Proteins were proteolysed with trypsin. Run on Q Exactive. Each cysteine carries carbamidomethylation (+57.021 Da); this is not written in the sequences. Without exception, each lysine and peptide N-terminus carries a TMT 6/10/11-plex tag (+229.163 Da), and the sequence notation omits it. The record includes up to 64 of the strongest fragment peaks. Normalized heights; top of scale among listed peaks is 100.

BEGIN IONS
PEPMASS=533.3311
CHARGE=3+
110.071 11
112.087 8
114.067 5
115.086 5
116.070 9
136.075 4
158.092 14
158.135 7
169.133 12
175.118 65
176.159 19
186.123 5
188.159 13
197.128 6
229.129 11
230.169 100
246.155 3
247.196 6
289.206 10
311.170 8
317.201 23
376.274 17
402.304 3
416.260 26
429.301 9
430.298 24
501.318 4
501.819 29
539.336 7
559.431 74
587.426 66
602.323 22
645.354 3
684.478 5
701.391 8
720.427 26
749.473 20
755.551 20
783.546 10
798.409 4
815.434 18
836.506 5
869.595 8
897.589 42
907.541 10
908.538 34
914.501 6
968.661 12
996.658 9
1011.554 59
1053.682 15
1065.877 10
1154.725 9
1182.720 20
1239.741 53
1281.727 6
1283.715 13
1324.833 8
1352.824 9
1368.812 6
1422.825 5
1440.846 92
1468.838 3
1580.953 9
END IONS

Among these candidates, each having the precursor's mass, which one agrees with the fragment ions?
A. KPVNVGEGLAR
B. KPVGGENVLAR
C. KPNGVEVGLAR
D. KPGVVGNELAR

Best fit: A
Matching the b and y ions to the spectrum gives 17 for A, 12 for B, 10 for C and 10 for D.

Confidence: 99%
Marked peaks:
230.169  whole tag
559.431  a1
587.426  b1
175.118  y1
1011.554  y10
1239.741  b8
897.589  b4
416.260  y4
602.323  y6
1182.720  b7
755.551  a3
815.434  y8
1053.682  b6
158.092  y1-NH3
968.661  a5
169.133  internal PV-CO
229.129  y2-NH3
783.546  b3
996.658  b5
1352.824  b9
1154.725  a7
869.595  a4
701.391  y7
311.170  internal PVN
1324.833  a9
112.087  R-NH3 immonium
914.501  y9
197.128  internal PV
684.478  b2
798.409  y8-NH3
246.155  y2